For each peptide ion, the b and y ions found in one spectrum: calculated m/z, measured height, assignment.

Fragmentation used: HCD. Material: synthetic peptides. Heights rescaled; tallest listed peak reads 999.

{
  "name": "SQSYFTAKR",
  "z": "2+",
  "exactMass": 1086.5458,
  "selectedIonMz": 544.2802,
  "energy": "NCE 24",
  "mzs": [175.119,216.098,303.130,303.214,311.687,374.251,393.219,436.735,466.193,475.299,500.764,613.262,622.367,714.309,785.430,872.462,913.441],
  "intensities": [99,643,145,25,5,59,17,259,23,162,72,21,324,7,275,999,7],
  "assignment": ["y_1","b_2","b_3","y_2","y_5(2+)","y_3","y_6(2+)","y_7(2+)","b_4","y_4","y_8(2+)","b_5","y_5","b_6","y_6","y_7","b_8"]
}

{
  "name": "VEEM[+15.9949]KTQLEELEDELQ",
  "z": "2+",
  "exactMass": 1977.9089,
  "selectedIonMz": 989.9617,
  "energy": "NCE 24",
  "mzs": [147.076,229.118,260.160,358.161,389.203,504.230,505.196,617.287,633.273,633.291,673.829,734.339,738.350,746.357,795.864,860.385,862.398,875.399,875.906,916.927,940.427,975.482,1004.442,1104.524,1117.526,1233.567,1245.584,1346.632,1346.651,1474.727,1475.693,1590.720,1621.763,1719.763,1832.847],
  "intensities": [21,52,78,129,27,27,50,57,90,90,77,59,118,92,326,999,114,57,47,481,28,197,42,199,20,174,9,178,178,15,147,59,8,78,13],
  "assignment": ["y_1","b_2","y_2","b_3","y_3","y_4","b_4","b_10(2+)","y_5","b_5","b_11(2+)","b_6","b_12(2+)","y_6","b_13(2+)","b_14(2+)","b_7","y_7","y_14(2+)","b_15(2+)","y_15(2+)","b_8","y_8","b_9","y_9","b_10","y_10","y_11","b_11","y_12","b_12","b_13","y_13","b_14","b_15"]
}

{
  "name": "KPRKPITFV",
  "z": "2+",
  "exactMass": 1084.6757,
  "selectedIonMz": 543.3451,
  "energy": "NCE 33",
  "mzs": [118.086,265.155,360.748,382.256,411.271,479.298,484.806,510.351,720.488,821.536,957.588,968.604],
  "intensities": [65,553,148,82,645,136,999,158,671,211,434,69],
  "assignment": ["y_1","y_2","b_6(2+)","b_3","b_7(2+)","y_8(2+)","b_8(2+)","b_4","b_6","b_7","y_8","b_8"]
}